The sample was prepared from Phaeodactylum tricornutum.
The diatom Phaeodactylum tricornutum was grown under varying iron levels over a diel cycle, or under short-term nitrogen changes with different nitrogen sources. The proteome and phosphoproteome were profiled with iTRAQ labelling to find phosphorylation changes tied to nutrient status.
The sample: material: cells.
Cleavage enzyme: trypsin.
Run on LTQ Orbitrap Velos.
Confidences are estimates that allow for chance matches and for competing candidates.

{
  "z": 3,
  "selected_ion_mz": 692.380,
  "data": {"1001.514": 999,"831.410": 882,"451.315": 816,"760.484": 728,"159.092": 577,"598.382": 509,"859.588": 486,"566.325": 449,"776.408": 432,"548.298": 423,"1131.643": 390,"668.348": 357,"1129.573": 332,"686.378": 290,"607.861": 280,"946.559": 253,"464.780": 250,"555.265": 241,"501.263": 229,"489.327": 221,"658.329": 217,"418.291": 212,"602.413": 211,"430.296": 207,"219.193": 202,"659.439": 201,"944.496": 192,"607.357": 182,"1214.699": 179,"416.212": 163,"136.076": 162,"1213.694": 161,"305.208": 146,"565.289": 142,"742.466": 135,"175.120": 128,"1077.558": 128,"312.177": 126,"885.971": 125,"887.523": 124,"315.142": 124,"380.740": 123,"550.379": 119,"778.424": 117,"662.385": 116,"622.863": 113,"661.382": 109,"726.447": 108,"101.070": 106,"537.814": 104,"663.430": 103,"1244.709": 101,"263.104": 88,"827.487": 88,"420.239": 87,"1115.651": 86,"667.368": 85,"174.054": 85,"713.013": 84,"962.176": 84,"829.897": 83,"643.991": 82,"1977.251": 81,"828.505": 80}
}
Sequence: [iTRAQ8plex]-LALGTWQGIYLNEHR
P(correct): 99%
Share of listed intensity explained: 52%
Backbone bonds with an ion: 13 of 14
Protein match: Secondary thiamine-phosphate synthase enzyme (PHATRDRAFT_49270, B7GA21)
Residues: 118-132
Protein's organism: Phaeodactylum tricornutum
Measured neutral mass: 2074.118 Da
Ion assignments:
101.070 imm(Q)
136.076 imm(Y)
159.092 imm(W)
175.120 y1
312.177 y2
315.142 internal WQ
416.212 y6++
418.291 b1
489.327 b2
501.263 y8++
555.265 y4
565.289 y9++
602.413 b3
658.329 y10++
659.439 b4
668.348 y5
686.378 precursor-H2O+++
742.466 b5-H2O
760.484 b5
831.410 y6
944.496 y7
946.559 b6
1001.514 y8
1129.573 y9
1131.643 b8
1244.709 b9